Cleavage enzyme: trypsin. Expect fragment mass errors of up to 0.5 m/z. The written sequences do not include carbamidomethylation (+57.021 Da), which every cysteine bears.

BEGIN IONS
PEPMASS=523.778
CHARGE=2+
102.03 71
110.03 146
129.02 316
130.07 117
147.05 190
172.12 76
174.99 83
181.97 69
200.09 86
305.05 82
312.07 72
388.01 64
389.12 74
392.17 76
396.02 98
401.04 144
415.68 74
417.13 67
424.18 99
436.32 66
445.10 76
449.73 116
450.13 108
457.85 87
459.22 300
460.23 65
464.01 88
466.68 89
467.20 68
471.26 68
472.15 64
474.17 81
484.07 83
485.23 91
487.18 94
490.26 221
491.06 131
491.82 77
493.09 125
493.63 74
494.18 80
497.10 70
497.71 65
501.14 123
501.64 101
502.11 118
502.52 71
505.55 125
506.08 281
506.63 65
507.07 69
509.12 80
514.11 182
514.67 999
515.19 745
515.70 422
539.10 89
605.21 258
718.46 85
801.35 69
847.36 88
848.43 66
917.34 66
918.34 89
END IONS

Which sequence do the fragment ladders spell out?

The precursor appears at m/z 523.778 with charge 2+; its neutral mass is 1045.541 Da.

The y series is read from the C-terminus and starts from water plus a proton (19.018):
y1 147.05: +128.03 = K/Q
y3 305.05: +158.00 = a mass that would fit A + S, or G + T
y5 490.26: +185.21 = a mass that would fit A + N, or G + K/Q
y6 605.21: +114.95 = D
y7 718.46: +113.25 = L/I
y8 847.36: +128.90 = E
y9 918.34: +70.98 = A
Gap between the last y ion and the whole peptide (MH+): 128.21 = K/Q

From these steps alone: (K/Q)AELD(185.21 Da)(158.00 Da)(K/Q). Leu and Ile weigh the same, so both are written L.

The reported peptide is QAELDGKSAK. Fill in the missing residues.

Gap 185.21 -> GK (185.116)
Gap 158.00 -> SA (158.069)
Whole peptide: calculated 1045.540 Da, measured 1045.541.

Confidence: 99%
Labelled peaks: y1-H2O at 129.02; y1 at 147.05; a2 at 172.12; b2-H2O at 181.97; b2 at 200.09; y3 at 305.05; b3-NH3 at 312.07; b4-H2O or y8 2+ at 424.18; y5 at 490.26; p-H2O 2+ at 514.67; b5-H2O at 539.10; y6 at 605.21; y7 at 718.46; a8 at 801.35; y8 at 847.36; y9 at 918.34